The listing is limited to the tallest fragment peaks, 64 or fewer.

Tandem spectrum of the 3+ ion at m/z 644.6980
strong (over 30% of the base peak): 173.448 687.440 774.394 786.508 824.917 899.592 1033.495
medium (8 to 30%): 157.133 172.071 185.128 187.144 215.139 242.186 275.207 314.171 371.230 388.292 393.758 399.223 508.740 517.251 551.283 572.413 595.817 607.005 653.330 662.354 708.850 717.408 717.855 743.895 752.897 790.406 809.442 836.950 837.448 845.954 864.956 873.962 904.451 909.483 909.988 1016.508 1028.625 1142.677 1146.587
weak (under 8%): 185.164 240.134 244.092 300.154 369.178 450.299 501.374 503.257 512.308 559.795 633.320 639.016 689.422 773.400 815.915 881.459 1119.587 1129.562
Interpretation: LKEQYQNEIVDALIKK
How sure: 0.99
Mods: none
Precursor mass error: -0.3 ppm
Bonds covered: 14 of 15
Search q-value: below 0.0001
Source protein: Large ribosomal subunit protein uL5 (rplE, C0CVH4)
Location: 4-19
Organism: [Clostridium] asparagiforme
Assigned peaks:
157.133 → internal-AL-CO
185.128 → internal-AL
242.186 → b2
244.092 → internal-NE
275.207 → y2
300.154 → internal-DAL
371.230 → b3
388.292 → y3
393.758 → y7++
399.223 → internal-IVDA
450.299 → y8++
501.374 → y4
508.740 → b8-NH3++
517.251 → b8++
572.413 → y5
607.005 → y15+++
639.016 → precursor-NH3+++
662.354 → b5
687.440 → y6
717.408 → y12++
786.508 → y7
790.406 → b6
836.950 → y14-H2O++
837.448 → y14-NH3++
845.954 → y14++
899.592 → y8
904.451 → b7
1033.495 → b8
1129.562 → b9-NH3
1142.677 → y10
1146.587 → b9

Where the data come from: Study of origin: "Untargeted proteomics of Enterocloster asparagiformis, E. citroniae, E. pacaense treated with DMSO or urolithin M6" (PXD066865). Anaerobic cultures treated 4 h with 50 µM urolithin M6 or DMSO; cells pelleted, PBS-washed, sonicated in Tris/NaCl lysis buffer with protease inhibitors; soluble proteins analysed by untargeted LC-MS/MS on an Orbitrap Fusion. Experimental condition: material: cell lysate; treatment: vehicle (DMSO); time: 4 h. Protease: trypsin. The instrument used was Orbitrap Fusion.